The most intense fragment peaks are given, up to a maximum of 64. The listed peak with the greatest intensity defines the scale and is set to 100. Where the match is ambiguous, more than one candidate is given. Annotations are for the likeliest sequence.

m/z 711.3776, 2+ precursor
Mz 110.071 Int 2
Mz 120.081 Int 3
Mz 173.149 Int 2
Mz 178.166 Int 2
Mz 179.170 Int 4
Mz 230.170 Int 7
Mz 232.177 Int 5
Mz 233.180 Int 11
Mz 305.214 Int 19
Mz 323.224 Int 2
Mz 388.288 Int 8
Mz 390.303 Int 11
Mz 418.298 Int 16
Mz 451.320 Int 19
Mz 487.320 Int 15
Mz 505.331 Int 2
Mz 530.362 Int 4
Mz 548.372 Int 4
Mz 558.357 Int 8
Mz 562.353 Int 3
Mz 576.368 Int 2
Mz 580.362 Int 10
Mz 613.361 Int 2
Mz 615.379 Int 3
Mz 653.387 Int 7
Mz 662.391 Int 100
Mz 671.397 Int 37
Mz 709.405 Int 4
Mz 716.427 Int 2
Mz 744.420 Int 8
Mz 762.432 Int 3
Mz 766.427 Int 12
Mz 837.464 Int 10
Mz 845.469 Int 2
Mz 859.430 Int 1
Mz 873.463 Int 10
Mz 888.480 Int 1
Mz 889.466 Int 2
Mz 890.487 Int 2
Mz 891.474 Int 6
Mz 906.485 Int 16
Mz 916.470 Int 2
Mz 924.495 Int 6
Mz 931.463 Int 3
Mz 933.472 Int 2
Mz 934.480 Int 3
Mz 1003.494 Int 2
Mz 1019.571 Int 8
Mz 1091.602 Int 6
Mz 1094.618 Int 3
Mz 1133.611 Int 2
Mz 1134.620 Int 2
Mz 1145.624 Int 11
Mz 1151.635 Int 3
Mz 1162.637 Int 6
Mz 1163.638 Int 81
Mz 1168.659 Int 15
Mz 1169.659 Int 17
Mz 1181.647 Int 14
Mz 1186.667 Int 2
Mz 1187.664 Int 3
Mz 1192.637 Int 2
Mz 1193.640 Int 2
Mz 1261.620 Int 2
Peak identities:
* 451.320 = y1 +K[TMTpro]
* 580.362 = y2 +E
* 766.427 = y4 +AD
* 837.464 = y5 +A
* 418.298 = b1 +[TMTpro]-L
* 562.353 = y2-H2O
* 906.485 = y6-H3PO4
* 487.320 = b2-H3PO4
* 558.357 = b3-H3PO4
* 744.420 = b5-H3PO4
* 873.463 = b6-H3PO4
* 390.303 = a1
* 662.391 = precursor-H3PO4++
* 305.214 = intact tag
Shortlist:
#1 [TMTpro]-LS[Phospho]AADEK[TMTpro] (0.99)
Modifications: a TMTpro tag on the N-terminus, phosphorylation on S2 and a TMTpro tag on K7 | Chemical formula: C46[13C]14H103N10[15N]4O22P | Calculated monoisotopic mass: 1420.7460 Da | Matched intensity: 44% | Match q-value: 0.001 | From protein: Transport and Golgi organization protein 1 homolog (MIA3, Q5JRA6) | Residues: 1552-1558 | Protein's organism: Homo sapiens | Observed mass: 1420.741 Da

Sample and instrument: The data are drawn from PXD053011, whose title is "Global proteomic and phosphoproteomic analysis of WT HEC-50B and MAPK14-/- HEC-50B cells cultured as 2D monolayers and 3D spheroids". Organism(s): Homo sapiens. Sample details: strain: HEC-50B; material: cells; time: 12 days culture; extract: phosphopeptides (Fe-NTA enrichment); mixed conditions: wild type and MAPK14 knockout, 2D monolayer and 3D spheroid; fraction: 4. The protease used was trypsin. Spectra were recorded on Orbitrap Exploris 480 using HCD fragmentation.